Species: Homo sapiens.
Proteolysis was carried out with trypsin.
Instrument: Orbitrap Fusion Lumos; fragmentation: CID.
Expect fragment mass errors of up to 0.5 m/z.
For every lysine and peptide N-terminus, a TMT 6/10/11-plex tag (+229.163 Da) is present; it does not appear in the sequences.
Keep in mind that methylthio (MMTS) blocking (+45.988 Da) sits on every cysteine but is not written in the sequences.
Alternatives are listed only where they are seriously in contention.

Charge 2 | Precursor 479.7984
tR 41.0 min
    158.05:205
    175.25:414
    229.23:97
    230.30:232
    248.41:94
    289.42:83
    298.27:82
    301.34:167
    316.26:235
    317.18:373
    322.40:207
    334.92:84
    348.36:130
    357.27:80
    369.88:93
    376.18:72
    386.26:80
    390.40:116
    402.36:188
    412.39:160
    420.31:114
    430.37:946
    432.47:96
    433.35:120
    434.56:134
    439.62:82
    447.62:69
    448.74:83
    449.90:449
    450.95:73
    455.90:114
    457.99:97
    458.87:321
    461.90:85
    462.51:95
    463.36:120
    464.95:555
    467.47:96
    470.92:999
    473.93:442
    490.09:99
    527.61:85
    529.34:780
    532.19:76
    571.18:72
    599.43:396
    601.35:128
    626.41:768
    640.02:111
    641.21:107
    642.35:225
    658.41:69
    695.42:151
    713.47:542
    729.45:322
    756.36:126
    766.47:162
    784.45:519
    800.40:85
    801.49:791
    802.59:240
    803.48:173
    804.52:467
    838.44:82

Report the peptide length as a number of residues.
It has 7 residues.

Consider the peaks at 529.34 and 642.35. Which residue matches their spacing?
Gap of 113.01 observed, consistent with residue mass 113.08 for leucine or isoleucine (L/I).

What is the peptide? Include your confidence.
  SIPVSAR (90%)

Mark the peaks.
* 158.05 = y1-NH3+
* 175.25 = y1+
* 317.18 = b1+
* 402.36 = a2+
* 430.37 = b2+
* 470.92 = prec-H2O++
* 529.34 = y5+
* 626.41 = b4+
* 642.35 = y6+
* 695.42 = b5-H2O+
* 713.47 = b5+
* 766.47 = b6-H2O+
* 784.45 = b6+

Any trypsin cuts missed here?
Count: 0.